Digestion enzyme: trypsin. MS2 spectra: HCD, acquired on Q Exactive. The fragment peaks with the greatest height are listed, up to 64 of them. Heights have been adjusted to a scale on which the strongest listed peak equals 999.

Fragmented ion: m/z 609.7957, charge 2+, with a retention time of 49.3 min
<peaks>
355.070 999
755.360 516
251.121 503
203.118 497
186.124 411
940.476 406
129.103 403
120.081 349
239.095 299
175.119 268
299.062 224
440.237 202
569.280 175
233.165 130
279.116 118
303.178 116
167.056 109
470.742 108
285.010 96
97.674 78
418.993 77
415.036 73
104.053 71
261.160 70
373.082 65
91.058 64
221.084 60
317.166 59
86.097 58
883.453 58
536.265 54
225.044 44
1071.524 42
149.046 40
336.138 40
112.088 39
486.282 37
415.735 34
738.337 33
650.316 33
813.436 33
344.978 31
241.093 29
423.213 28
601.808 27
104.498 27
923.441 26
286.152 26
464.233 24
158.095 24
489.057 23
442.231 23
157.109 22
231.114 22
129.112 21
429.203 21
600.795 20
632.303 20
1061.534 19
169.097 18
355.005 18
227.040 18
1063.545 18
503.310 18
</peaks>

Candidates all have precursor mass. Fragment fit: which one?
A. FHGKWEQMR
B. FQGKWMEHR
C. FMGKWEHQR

Select C (FMGKWEHQR).

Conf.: firm, 99%
Explained peaks: 104.053 is imm(M), 112.088 is imm(R-NH3), 120.081 is imm(F), 129.112 is imm(R), 157.109 is y1-H2O, 158.095 is y1-NH3, 175.119 is y1, 186.124 is int. GK, 251.121 is a2, 279.116 is b2, 286.152 is y2-NH3, 303.178 is y2, 317.166 is int. MGK, 336.138 is b3, 423.213 is y3-NH3, 440.237 is y3, 442.231 is y6++, 464.233 is b4, 470.742 is y7++, 536.265 is y8++, 569.280 is y4, 600.795 is parent-H2O++, 632.303 is b5-H2O, 650.316 is b5, 738.337 is y5-NH3, 755.360 is y5, 883.453 is y6, 923.441 is y7-NH3, 940.476 is y7, 1071.524 is y8